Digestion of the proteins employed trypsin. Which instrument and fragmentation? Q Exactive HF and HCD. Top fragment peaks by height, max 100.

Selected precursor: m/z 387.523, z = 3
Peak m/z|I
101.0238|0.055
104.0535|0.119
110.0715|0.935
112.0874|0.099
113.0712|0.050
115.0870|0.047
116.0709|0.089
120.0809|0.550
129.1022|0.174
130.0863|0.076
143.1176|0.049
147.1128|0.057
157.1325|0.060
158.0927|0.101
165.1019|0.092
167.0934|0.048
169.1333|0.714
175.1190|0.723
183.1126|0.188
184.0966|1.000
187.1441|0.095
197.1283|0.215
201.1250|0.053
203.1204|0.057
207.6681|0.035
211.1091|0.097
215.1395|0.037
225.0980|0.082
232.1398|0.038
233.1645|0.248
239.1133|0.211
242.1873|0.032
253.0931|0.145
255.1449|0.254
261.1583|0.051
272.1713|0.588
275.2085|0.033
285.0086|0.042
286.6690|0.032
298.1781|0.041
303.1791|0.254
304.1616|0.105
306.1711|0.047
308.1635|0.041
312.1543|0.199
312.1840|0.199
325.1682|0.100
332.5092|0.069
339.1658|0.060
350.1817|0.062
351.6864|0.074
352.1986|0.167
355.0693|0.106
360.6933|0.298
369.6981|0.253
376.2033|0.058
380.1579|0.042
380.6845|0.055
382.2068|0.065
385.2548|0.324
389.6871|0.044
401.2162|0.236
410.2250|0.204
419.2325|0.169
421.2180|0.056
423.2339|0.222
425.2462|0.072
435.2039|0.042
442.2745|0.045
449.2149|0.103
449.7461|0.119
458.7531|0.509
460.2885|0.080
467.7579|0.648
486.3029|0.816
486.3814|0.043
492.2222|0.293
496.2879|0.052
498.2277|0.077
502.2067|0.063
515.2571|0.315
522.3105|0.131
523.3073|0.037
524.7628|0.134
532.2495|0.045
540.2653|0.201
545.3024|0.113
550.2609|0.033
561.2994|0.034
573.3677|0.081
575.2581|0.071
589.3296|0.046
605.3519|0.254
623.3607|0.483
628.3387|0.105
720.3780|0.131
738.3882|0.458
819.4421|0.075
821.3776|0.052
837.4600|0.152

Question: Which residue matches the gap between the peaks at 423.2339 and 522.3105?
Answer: Here the gap is 99.0766, a match for valine (V) with its residue mass of 99.0684.

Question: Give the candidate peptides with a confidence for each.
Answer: {"THIAVM[Oxidation]GMER": 0.99}

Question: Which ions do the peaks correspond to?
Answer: Imm-M (104.0535); Imm-H (110.0715); Imm-R-NH3 (112.0874); y1-NH3 (158.0927); y1 (175.1190); b2 (239.1133); y2 (304.1616); b3 (352.1986); b4 (423.2339); y3 (435.2039); y4 (492.2222); b5 (522.3105); y5-CH4SO (575.2581)

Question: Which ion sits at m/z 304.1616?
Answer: For m/z 304.1616, the assignment is y2: the last 2 residues (ER), charge 1+.